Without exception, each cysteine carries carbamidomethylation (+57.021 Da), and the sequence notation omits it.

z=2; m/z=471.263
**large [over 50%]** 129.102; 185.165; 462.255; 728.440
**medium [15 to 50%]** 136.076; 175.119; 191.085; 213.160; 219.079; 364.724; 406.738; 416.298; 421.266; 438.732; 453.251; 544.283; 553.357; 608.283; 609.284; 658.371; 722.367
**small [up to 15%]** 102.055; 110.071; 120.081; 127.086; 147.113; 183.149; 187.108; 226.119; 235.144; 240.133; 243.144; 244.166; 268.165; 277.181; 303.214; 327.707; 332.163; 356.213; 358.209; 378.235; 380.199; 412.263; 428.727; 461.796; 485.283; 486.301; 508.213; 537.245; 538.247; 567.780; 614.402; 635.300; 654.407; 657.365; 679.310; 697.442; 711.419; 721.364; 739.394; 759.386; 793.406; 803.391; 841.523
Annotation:
y_1 +R	175.119
y_2 +K	303.214
y_3 +L	416.298
y_4 +H	553.357
y_4++	277.181
y_5 +T	654.407
y_5++	327.707
y_6++ +T	378.235
y_7++ +G	406.738
b_5-H2O	508.213
a_1	102.055
parent-H2O++	462.255
immonium H	110.071
Candidates:
1. EGTTHLKR - 0.99
Modifications: none; Explained intensity: 26%; Cleavages seen: 7 of 7; Precursor neutral mass: 940.511 Da

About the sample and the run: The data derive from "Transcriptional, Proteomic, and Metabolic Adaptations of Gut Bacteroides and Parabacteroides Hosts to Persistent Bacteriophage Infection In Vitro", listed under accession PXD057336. Digested with trypsin. MS instrument: Orbitrap Exploris 480 | fragmentation: HCD.